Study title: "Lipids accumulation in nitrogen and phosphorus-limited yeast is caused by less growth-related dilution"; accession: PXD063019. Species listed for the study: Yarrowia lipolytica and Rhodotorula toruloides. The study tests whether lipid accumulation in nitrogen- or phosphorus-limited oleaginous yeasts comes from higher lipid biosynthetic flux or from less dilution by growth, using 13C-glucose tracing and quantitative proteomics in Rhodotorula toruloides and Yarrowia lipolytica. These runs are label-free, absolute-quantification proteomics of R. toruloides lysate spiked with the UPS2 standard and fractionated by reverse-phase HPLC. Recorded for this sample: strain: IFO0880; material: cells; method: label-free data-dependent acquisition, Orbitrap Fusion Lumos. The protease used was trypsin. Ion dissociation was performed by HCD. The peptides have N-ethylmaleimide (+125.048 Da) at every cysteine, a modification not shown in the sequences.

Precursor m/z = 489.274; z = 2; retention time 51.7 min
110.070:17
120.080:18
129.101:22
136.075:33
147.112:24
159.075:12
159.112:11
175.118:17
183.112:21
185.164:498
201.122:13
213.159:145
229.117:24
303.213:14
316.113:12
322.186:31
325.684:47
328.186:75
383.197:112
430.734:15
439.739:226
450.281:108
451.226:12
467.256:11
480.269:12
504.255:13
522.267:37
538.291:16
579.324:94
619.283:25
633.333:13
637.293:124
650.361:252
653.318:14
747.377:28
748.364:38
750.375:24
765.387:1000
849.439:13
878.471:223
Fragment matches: 147.112: y1 | 303.213: y2 | 450.281: y3 | 579.324: y4 | 650.361: y5 | 325.684: y5++ | 765.387: y6 | 383.197: y6++ | 878.471: y7 | 439.739: y7++ | 213.159: b2 | 328.186: b3 | 129.101: y1-H2O | 633.333: y5-NH3 | 747.377: y6-H2O | 748.364: y6-NH3 | 430.734: y7-H2O++ | 185.164: a2 | 480.269: precursor-H2O++ | 201.122: LD-CO internal | 229.117: LD internal | 316.113: DAE internal | 504.255: AEFR internal | 120.080: Imm-F
Ranked matches:
1. VLDAEFRK (prob. 99%)
Formula: C44H72N12O13; Cleavages seen: 7 of 7; Measured neutral mass: 976.533 Da; Specificity: one end was not made by the enzyme